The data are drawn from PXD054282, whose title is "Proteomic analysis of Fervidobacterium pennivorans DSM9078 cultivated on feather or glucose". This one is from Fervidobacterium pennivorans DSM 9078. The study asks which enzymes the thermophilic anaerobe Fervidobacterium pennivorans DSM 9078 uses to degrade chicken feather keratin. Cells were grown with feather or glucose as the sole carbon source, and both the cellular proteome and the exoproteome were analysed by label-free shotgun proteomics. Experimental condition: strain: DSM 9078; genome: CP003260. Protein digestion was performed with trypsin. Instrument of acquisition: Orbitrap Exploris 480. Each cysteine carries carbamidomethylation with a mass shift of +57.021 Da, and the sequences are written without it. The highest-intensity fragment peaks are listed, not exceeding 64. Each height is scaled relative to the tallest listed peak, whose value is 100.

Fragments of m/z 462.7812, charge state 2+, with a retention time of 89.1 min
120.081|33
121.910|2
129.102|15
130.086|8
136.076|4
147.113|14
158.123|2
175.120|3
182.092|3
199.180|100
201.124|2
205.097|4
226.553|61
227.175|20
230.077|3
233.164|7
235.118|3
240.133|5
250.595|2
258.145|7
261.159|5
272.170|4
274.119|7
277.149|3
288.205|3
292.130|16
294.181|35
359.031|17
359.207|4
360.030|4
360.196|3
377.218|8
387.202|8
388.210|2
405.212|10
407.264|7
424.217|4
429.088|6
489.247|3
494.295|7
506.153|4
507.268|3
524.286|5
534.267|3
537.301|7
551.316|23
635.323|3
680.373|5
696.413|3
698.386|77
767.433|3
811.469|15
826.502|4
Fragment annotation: 120.081 -> Imm-F, 129.102 -> y1-H2O, 130.086 -> y1-NH3, 147.113 -> y1, 199.180 -> a2, 201.124 -> int. SL, 205.097 -> int. FG, 227.175 -> b2, 233.164 -> int. LF-CO, 240.133 -> int. GSL-H2O, 258.145 -> int. GSL, 261.159 -> int. LF, 274.119 -> int. FGS-H2O, 292.130 -> int. FGS, 294.181 -> y2, 405.212 -> int. LFGS, 407.264 -> y3, 494.295 -> y4, 551.316 -> y5, 680.373 -> y6-H2O, 698.386 -> y6, 811.469 -> y7
Best candidate: LLFGSLFK (0.99)
Mods: none
Formula: C47H73N9O10
Calculated monoisotopic mass: 923.5480 Da
Error: -0.2 ppm
Share of listed intensity explained: 69%
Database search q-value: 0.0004
Neutral mass: 923.548 Da
Order taken from the database: none